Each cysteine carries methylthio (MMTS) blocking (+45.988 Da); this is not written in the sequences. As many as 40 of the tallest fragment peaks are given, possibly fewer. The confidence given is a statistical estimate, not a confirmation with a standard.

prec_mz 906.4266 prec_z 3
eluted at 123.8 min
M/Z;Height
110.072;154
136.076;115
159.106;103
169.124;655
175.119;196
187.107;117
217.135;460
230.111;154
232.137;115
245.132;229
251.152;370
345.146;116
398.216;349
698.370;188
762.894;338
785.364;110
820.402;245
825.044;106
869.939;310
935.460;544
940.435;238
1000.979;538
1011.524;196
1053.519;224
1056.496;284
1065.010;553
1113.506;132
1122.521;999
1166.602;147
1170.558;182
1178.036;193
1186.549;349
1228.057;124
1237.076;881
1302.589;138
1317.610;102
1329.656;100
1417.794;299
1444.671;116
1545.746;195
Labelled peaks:
imm. H: 110.072
y1: 175.119
a2: 217.135
b2: 245.132
int. HL: 251.152
y11^2: 698.370
y12^2: 762.894
y13^2: 820.402
y14^2: 869.939
y15^2: 935.460
y16^2: 1000.979
y8: 1011.524
y17-NH3^2: 1056.496
y17^2: 1065.010
y18-H2O^2: 1113.506
y18^2: 1122.521
y19-NH3^2: 1178.036
y19^2: 1186.549
y20^2: 1237.076
y21^2: 1302.589
Peptide call: LMTQDQMMVDELRDHLSEQIER, very strong, 99%
PTMs: none
Cleavages seen: 13 of 21
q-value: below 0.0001
Protein's organism: Gallus gallus
Neutral mass: 2716.258 Da
Stretches of unproven order: L12-D14, H15-E21
Probably mixed in: APVTDYLLTYESIDGR (2+, m/z 906.96): y8 940.435, y9 1053.519, y10 1166.602, y13 1545.746

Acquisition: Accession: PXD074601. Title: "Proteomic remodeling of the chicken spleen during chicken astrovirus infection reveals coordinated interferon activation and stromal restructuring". The sample was obtained from Gallus gallus. Recorded for this sample: strain: specific-pathogen-free White Leghorn; material: spleen; time: 4 days post-infection. enzyme=trypsin. The peptides were measured on Q Exactive.